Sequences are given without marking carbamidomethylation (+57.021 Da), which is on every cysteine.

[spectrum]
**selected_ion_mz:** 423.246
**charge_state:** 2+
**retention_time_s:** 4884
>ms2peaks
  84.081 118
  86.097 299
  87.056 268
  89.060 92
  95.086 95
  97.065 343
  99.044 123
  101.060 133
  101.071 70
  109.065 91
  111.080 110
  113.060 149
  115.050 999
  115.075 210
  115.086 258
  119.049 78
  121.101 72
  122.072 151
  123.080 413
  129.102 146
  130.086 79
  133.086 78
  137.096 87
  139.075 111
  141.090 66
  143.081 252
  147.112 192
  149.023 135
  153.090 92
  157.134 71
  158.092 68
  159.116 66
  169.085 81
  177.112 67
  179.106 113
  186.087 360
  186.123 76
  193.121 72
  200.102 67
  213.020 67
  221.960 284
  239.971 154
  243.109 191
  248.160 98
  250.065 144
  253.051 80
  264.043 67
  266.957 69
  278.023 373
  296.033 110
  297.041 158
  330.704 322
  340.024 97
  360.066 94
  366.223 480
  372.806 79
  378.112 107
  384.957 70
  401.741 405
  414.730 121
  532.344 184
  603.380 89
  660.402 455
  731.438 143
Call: [Carbamyl]-AAGAGKVTK, moderate
Fragment annotation:
immonium K-17	84.08
a(1)	87.06
b(1)	115.05
y(1)-18	129.10
y(1)-17	130.09
y(1)	147.11
a(2)	158.09
b(2)	186.09
AGA internal	200.10
b(3)	243.11
y(2)	248.16
y(7)^2+	330.70
y(8)^2+	366.22
parent-17^2+	414.73
y(5)	532.34
y(6)	603.38
y(7)	660.40
y(8)	731.44

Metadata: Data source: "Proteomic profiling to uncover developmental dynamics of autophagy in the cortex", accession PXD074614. Species: Mus musculus. Sample details: material: cortical synaptosomes; genotype: wild type; time: postnatal day 5. Digestion of the proteins employed trypsin. Instrument for these spectra: Q Exactive.